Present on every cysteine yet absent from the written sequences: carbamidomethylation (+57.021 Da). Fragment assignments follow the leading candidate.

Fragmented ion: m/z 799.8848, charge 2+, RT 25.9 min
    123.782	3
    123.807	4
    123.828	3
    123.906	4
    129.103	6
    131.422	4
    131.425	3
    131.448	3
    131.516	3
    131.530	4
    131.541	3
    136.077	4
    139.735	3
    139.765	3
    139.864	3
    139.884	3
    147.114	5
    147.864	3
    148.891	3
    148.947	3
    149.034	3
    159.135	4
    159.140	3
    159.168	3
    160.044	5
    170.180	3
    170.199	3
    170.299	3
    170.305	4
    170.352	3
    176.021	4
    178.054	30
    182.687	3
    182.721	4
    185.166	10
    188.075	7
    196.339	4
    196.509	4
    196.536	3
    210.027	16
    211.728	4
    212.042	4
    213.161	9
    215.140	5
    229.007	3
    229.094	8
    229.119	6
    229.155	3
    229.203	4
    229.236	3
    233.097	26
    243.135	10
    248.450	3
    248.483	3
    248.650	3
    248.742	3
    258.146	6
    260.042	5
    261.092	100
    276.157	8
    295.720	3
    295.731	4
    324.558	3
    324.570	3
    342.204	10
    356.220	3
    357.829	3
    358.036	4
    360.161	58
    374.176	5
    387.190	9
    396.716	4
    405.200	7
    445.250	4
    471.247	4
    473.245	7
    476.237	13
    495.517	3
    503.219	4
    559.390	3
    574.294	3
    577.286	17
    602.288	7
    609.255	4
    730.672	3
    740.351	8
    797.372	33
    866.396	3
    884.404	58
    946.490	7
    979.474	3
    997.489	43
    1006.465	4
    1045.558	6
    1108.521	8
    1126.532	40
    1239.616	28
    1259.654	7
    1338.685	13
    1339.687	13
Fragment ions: {"y1": 147.114, "y2": 276.157, "y3": 405.200, "y4": 476.237, "y5": 577.286, "y6": 740.351, "y7": 797.372, "y8": 884.404, "y9": 997.489, "y10": 1126.532, "y11": 1239.616, "y12": 1338.685, "b2": 261.092, "b3": 360.161, "b4": 473.245, "b5": 602.288, "y1-H2O": 129.103, "y2-H2O": 258.146, "y3-H2O": 387.190, "y8-H2O": 866.396, "y9-H2O": 979.474, "y10-H2O": 1108.521, "a2": 233.097, "a4": 445.250, "a5": 574.294, "VL-CO internal": 185.166, "VL internal": 213.161, "LE-CO internal": 215.140, "EV internal": 229.119, "LE internal": 243.135, "EVL internal": 342.204, "LEL internal": 356.220, "EVLE internal": 471.247, "imm(Y)": 136.077, "y12+i": 1339.687}
Putative peptide: MEVLELSGYTAEEK
Estimated confidence: 99%
Other contenders: nothing close
Mods: none | Chemical formula: C69H111N15O26S | Calculated mass: 1597.7545 Da | Precursor mass error: +0.3 ppm | Cleavages seen: 12 of 13 | Measured neutral mass: 1597.755 Da

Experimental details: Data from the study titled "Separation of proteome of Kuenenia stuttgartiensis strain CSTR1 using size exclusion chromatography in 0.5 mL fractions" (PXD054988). The specimen is from Candidatus Kuenenia stuttgartensis. Experimental condition: run type: fraction series; strain: CSTR1; material: cell extract; extract: size exclusion fraction F18 (0.5 mL); fraction: F18. The protein sample was treated with trypsin for digestion. Instrument and fragmentation method: Orbitrap Fusion, HCD.